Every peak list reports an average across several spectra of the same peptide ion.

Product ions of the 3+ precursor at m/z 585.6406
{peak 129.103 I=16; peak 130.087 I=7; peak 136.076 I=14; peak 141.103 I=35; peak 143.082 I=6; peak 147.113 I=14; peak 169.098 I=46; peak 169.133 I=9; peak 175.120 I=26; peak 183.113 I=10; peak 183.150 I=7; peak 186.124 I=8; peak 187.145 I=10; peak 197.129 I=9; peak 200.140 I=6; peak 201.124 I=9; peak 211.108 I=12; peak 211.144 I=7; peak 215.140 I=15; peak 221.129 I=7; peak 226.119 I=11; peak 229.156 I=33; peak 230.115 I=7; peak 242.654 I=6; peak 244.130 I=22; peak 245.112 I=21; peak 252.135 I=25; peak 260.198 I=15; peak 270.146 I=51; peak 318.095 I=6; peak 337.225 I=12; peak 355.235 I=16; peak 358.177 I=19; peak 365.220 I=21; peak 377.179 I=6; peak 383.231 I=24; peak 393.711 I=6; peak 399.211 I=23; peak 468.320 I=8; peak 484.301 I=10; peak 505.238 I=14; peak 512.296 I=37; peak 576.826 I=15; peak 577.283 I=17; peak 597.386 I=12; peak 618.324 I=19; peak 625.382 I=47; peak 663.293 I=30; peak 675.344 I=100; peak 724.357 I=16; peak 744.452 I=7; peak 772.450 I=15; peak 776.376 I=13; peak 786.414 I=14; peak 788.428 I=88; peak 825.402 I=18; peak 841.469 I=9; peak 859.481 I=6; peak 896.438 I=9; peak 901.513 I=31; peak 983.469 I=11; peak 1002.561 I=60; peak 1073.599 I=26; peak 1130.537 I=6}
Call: RQNLLFSATFSDDIK (confidence 99%)
Elemental formula: C78H123N21O25
Calculated mass: 1753.8999 Da
Matched intensity: 24%
Bond coverage: 10 of 14
From protein: ATP-dependent RNA helicase RhlE (rhlE, P25888)
Taxon: Escherichia coli
Ion assignments:
{peak 129.103 I=16 [y_1-H2O]; peak 130.087 I=7 [y_1-NH3]; peak 136.076 I=14 [?]; peak 141.103 I=35 [?]; peak 143.082 I=6 [?]; peak 147.113 I=14 [y_1]; peak 169.098 I=46 [?]; peak 169.133 I=9 [?]; peak 175.120 I=26 [?]; peak 183.113 I=10 [?]; peak 183.150 I=7 [?]; peak 186.124 I=8 [?]; peak 187.145 I=10 [?]; peak 197.129 I=9 [?]; peak 200.140 I=6 [?]; peak 201.124 I=9 [?]; peak 211.108 I=12 [?]; peak 211.144 I=7 [?]; peak 215.140 I=15 [?]; peak 221.129 I=7 [?]; peak 226.119 I=11 [?]; peak 229.156 I=33 [?]; peak 230.115 I=7 [?]; peak 242.654 I=6 [?]; peak 244.130 I=22 [?]; peak 245.112 I=21 [?]; peak 252.135 I=25 [?]; peak 260.198 I=15 [y_2]; peak 270.146 I=51 [?]; peak 318.095 I=6 [SDD internal]; peak 337.225 I=12 [?]; peak 355.235 I=16 [?]; peak 358.177 I=19 [?]; peak 365.220 I=21 [?]; peak 377.179 I=6 [?]; peak 383.231 I=24 [?]; peak 393.711 I=6 [?]; peak 399.211 I=23 [b_3]; peak 468.320 I=8 [?]; peak 484.301 I=10 [a_4]; peak 505.238 I=14 [?]; peak 512.296 I=37 [b_4]; peak 576.826 I=15 [?]; peak 577.283 I=17 [y_5]; peak 597.386 I=12 [a_5]; peak 618.324 I=19 [?]; peak 625.382 I=47 [b_5]; peak 663.293 I=30 [?]; peak 675.344 I=100 [?]; peak 724.357 I=16 [y_6]; peak 744.452 I=7 [a_6]; peak 772.450 I=15 [b_6]; peak 776.376 I=13 [?]; peak 786.414 I=14 [?]; peak 788.428 I=88 [?]; peak 825.402 I=18 [y_7]; peak 841.469 I=9 [b_7-H2O]; peak 859.481 I=6 [b_7]; peak 896.438 I=9 [y_8]; peak 901.513 I=31 [?]; peak 983.469 I=11 [y_9]; peak 1002.561 I=60 [?]; peak 1073.599 I=26 [?]; peak 1130.537 I=6 [y_10]}

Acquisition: Material from Escherichia coli was analysed. MS2 fragmentation method: HCD.